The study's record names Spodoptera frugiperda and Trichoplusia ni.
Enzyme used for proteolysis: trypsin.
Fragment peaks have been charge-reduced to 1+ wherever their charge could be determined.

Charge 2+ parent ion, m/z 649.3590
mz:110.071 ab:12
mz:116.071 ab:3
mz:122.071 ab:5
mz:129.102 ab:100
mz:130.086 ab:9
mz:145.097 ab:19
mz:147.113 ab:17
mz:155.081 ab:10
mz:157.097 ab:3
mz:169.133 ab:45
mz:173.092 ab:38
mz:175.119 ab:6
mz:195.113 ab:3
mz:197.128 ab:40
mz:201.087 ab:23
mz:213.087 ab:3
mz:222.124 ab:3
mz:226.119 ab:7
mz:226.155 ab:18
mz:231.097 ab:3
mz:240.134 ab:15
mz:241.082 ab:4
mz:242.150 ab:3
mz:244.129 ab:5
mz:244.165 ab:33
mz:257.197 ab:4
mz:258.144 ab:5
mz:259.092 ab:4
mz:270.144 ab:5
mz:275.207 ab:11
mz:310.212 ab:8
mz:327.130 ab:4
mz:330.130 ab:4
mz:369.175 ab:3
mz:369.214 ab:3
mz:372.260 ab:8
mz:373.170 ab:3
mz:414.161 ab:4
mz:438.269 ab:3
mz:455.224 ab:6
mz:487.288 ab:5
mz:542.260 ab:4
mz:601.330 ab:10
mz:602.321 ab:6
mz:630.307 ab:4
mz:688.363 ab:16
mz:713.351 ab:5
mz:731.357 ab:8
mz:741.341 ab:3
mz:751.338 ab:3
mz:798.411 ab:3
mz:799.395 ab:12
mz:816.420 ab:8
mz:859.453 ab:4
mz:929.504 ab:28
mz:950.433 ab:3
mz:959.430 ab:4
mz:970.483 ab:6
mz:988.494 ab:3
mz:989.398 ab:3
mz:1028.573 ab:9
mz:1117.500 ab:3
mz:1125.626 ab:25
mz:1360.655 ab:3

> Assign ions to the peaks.
- y1, 147.113
- y2, 275.207
- y5, 601.330
- y6, 688.363
- y7, 816.420
- y8, 929.504
- y9, 1028.573
- y10, 1125.626
- b2, 173.092
- b3, 270.144
- b4, 369.214
- y1-H2O, 129.102
- y1-NH3, 130.086
- y2-H2O, 257.197
- y7-H2O, 798.411
- y7-NH3, 799.395
- b2-H2O, 155.081
- a2, 145.097
- a3, 242.150
- internal-PVI, 310.212
- internal-PND, 327.130
- internal-SPND, 414.161
- internal-PVIQ, 438.269
- internal-PNDK, 455.224

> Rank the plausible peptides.
TAPVIQSPNDKK, confident, 98%

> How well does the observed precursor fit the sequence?
The deviation from the calculated m/z of 649.3592 is -0.2 ppm.

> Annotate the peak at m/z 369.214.
m/z 369.214: b4, the first 4 residues (TAPV), charge 1+.

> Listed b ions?
b2, b3 and b4.